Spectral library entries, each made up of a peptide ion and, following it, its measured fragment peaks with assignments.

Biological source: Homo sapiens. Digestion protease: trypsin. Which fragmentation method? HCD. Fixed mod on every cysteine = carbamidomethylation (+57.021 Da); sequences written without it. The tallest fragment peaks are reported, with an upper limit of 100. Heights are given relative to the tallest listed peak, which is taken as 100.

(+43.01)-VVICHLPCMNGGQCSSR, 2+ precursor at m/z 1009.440
143.081   8 (b(1)), 152.056   9, 169.190   1,
175.119   3 (y(1)), 176.686   1, 179.625   1,
199.893   2, 204.085   2, 223.155   9 (int HL-CO),
242.128   1, 242.150   31 (b(2)), 251.149   3 (int HL),
258.090   2 (int PC), 270.102   3 (int CH-CO), 274.121   4 (int IC),
298.097   12 (int CH), 312.048   3, 320.176   2,
355.234   18 (b(3)), 373.191   6 (int VIC), 410.456   1,
411.179   14 (int ICH), 424.255   2, 440.183   1,
458.398   2, 496.271   2, 515.263   4 (b(4)),
518.312   2, 552.263   2, 561.317   7,
581.316   2, 609.318   3, 624.329   9 (a(5)),
652.326   19 (b(5)), 653.320   3, 722.404   3,
751.316   3 (y(7)), 765.407   11 (b(6)), 766.398   3,
983.553   2, 988.445   3, 1131.490   2,
1156.429   3 (y(10)), 1162.471   2, 1236.465   11 (y(11)-NH3),
1253.484   100 (y(11)), 1366.560   16 (y(12)), 1367.582   8,
1368.566   8, 1405.669   2, 1503.608   6,
1504.617   8, 1505.659   3, 1663.639   9 (y(14)),
1776.780   2
Posterior probability: 0.90

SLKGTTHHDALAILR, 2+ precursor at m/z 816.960
101.072   8, 110.072   43 (imm H), 115.087   3,
129.102   100, 130.086   4, 136.076   11,
147.113   4, 155.093   3, 157.134   13 (int AL-CO),
165.077   2, 169.098   3, 173.092   8,
173.128   26 (a(2)), 175.119   38 (y(1)), 183.076   2,
185.129   14 (int AL), 187.144   3, 198.088   2,
199.071   3, 201.087   3, 201.123   3 (b(2)),
214.118   2, 216.135   3, 217.081   3,
224.103   2, 234.145   11, 239.114   2 (int TH),
240.135   3, 242.150   2, 243.134   4,
244.131   6, 248.114   2, 249.098   6,
266.124   8, 269.162   3, 270.108   8,
285.007   3, 285.159   2, 286.176   3,
288.202   11 (y(2)), 311.172   4, 311.207   2 (b(3)-H2O),
315.167   3, 325.188   3, 341.145   3,
345.177   4, 362.207   2, 368.230   3 (b(4)-H2O),
386.242   4 (b(4)), 401.287   2 (y(3)), 422.212   3,
433.241   2, 440.215   2, 454.768   4 (y(8)(2+)),
469.278   2 (b(5)-H2O), 472.325   4 (y(4)), 523.295   7 (y(9)(2+)),
525.274   7, 544.772   2, 552.314   2,
554.295   16, 562.286   7, 585.407   4 (y(5)),
616.820   2 (b(12)(2+)), 617.325   3 (b(12)(2+) 13C), 624.348   3 (y(11)(2+)),
643.852   4 (y(12)-H2O(2+)), 652.856   20 (y(12)(2+)), 656.446   42 (y(6)),
662.347   2, 673.360   6 (b(13)(2+)), 697.400   4 (a(7)),
707.893   4 (y(13)-H2O(2+)), 716.905   18 (y(13)(2+)), 717.401   21 (y(13)(2+) 13C),
725.387   10 (b(7)), 734.329   11, 760.353   2,
771.354   2, 771.473   29 (y(7)), 798.947   3,
807.957   4 (prec-H2O(2+)), 808.450   9 (prec-NH3(2+)), 833.391   9,
859.417   2, 862.439   2 (b(8)), 908.532   60 (y(8)),
933.457   3, 956.447   3, 977.471   3 (b(9)),
1045.589   34 (y(9)), 1083.480   3, 1146.647   16 (y(10)),
1161.596   3 (b(11)), 1198.516   3, 1247.670   4 (y(11)),
1286.662   2, 1287.684   3 (y(12)-NH3), 1304.705   26 (y(12)),
1306.689   3
Posterior probability: 0.99

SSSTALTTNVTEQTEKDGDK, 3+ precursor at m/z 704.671
101.071   18 (imm Q), 102.055   32 (imm E), 107.092   14,
110.071   12, 120.081   23, 127.087   12,
129.066   31, 129.103   28 (y(1)-H2O), 130.086   15 (y(1)-NH3),
136.075   15, 137.103   12, 137.117   32,
143.081   14, 147.077   76 (a(2)), 147.113   24 (y(1)),
155.127   21, 157.061   18 (b(2)-H2O), 161.092   12,
168.111   17, 169.097   11, 171.076   13,
175.072   67 (b(2)), 175.087   35, 175.119   24,
183.112   13, 185.092   14, 185.128   43,
185.165   33, 189.087   20, 200.114   16,
201.124   47, 213.159   13, 226.082   15,
229.118   17, 242.114   26 (int STA-H2O), 244.093   42 (b(3)-H2O),
252.180   10, 256.129   13, 260.124   10 (int STA),
267.108   15, 270.156   11, 288.202   18,
298.210   13, 302.195   19, 319.160   15 (y(3)),
327.129   18, 345.141   20 (b(4)-H2O), 388.161   10,
398.166   17, 404.158   21, 416.177   22 (b(5)-H2O),
434.186   18 (b(5)), 459.242   13, 492.236   7,
559.285   28, 562.274   27, 564.266   61,
575.764   10 (y(10)(2+)), 577.285   7, 590.950   11,
619.002   16, 634.640   24, 640.975   18,
643.314   17, 644.310   36, 652.825   14,
653.324   14, 654.331   56, 655.323   42,
658.323   20, 660.320   13, 664.303   10,
664.357   14, 665.287   30, 665.656   7,
670.324   26, 671.314   15, 682.329   30 (y(12)(2+)),
683.332   36, 683.404   17, 686.272   20,
686.322   96, 686.989   11, 688.317   40,
692.657   16, 698.318   17, 732.845   53 (y(13)(2+)),
783.369   100 (y(14)(2+)), 839.911   86 (b(16)(2+)), 875.428   82 (y(16)(2+)),
876.922   13, 908.556   32, 917.446   12 (y(17)-NH3(2+)),
925.950   33, 951.950   12, 960.458   16 (y(18)-H2O(2+)),
969.469   59 (y(18)(2+)), 1063.471   7, 1150.526   30 (y(10)),
1249.586   7 (y(11))
Posterior probability: 0.99

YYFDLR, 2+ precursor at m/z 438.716
119.049   4, 120.081   12 (imm F), 129.102   1,
136.076   100 (imm Y), 147.044   1, 147.113   1,
158.093   2 (y(1)-NH3), 165.102   1, 175.119   10 (y(1)),
183.112   4, 199.180   2, 201.123   4,
254.116   1, 271.176   4 (y(2)-NH3), 288.203   82 (y(2)),
299.139   50 (a(2)), 327.134   5 (b(2)), 401.290   4,
403.230   8 (y(3)), 426.165   1 (int YFD), 516.316   6,
533.275   2 (y(4)-NH3), 550.298   47 (y(4)), 583.301   1,
598.317   4, 599.320   5, 647.354   5,
648.346   3, 709.351   1, 710.358   1,
713.362   29 (y(5))
Posterior probability: 0.99